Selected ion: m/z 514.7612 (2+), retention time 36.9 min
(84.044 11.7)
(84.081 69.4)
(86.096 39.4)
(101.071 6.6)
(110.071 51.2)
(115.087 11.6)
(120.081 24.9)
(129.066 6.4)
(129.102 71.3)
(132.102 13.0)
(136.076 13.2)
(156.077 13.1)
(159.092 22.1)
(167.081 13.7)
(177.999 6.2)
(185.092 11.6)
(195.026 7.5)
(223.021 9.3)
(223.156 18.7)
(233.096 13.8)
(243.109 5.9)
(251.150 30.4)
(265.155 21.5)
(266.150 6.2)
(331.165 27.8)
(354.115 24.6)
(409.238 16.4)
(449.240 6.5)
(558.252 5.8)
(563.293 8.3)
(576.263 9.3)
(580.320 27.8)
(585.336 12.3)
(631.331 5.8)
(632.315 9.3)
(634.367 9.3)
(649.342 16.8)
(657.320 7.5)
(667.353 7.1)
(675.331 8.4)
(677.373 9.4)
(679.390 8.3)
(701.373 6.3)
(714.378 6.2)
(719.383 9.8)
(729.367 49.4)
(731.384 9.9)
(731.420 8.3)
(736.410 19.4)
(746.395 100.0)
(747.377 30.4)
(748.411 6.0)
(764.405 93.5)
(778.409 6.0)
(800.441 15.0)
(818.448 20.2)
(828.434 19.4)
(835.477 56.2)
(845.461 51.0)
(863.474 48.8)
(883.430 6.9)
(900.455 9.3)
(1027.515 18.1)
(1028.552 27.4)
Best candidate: GAWETKISH
Estimated confidence: moderate, 80%
Marked peaks:
84.081 imm(K-NH3)
110.071 imm(H)
86.096 imm(L/I)
159.092 imm(W)
156.077 y1
585.336 y5
84.044 imm(E-H2O)
900.455 y7
883.430 y7-NH3
101.071 a2
129.066 b2
714.378 y6
243.109 y2
Further peaks fit a co-eluting peptide: HLKSNPSVF (2+), giving b2 251.150, y2 265.155, y4 449.240, b5 580.320, b6 677.373, b7 764.405, y7 778.409, b8 863.474

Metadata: The study's record names Homo sapiens and Human immunodeficiency virus 1. Sample conditions: strain: CD4.221-C*12:02; material: B lymphoblastoid cells; treatment: HIV-1 NL4-3 PolV472A infection; genotype: virus Pol V472A mutant; time: 3 days post infection; extract: HLA class I peptides (W6/32 immunoprecipitation); fraction: even fraction pool. Digestion enzyme: none used. What were the spectra measured on? Q Exactive HF.